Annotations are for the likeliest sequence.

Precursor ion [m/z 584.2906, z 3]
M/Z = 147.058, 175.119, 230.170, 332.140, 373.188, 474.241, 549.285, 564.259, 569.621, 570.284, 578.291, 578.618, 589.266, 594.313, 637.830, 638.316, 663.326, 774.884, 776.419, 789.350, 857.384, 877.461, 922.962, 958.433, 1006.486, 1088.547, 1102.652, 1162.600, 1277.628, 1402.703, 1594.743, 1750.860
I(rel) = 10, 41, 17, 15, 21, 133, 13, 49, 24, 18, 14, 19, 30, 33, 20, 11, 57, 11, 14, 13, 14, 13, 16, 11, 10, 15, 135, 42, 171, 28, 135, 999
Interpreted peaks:
ion	m/z
y1+	175.119
whole tag	230.170
y2-NH3+	332.140
b4++	373.188
b2+	474.241
y4+	564.259
parent-H2O+++	578.291
parent-NH3+++	578.618
b3+	589.266
b8++	594.313
b9++	637.830
y5+	663.326
y6+	776.419
b5-NH3+	857.384
y7+	877.461
b6-NH3+	958.433
y8+	1006.486
b7+	1088.547
y9+	1162.600
y10+	1277.628
b10+	1402.703
parent+	1750.860
Top hit: (+229.16)-EDDRETLVSQC(+71.04)R (confidence 99%)
Calculated monoisotopic mass: 1749.8519 Da | Precursor error: -1.1 ppm | Matched intensity: 82% | Cleavages seen: 10 of 11 | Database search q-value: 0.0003 | Organism: Mus musculus | Precursor neutral mass: 1749.850 Da | Order not fixed by the main ion series: E1-D2

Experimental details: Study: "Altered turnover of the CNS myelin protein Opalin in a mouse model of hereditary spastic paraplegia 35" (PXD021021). The sample was obtained from Mus musculus. Conditions of this sample: material: brain myelin; mixed conditions: wild type and FA2H knockout at 6, 13 and 17 months. Cleavage enzyme: trypsin. Acquisition was done on LTQ Orbitrap Velos. Fragment peaks have been charge-reduced to 1+ wherever their charge could be determined.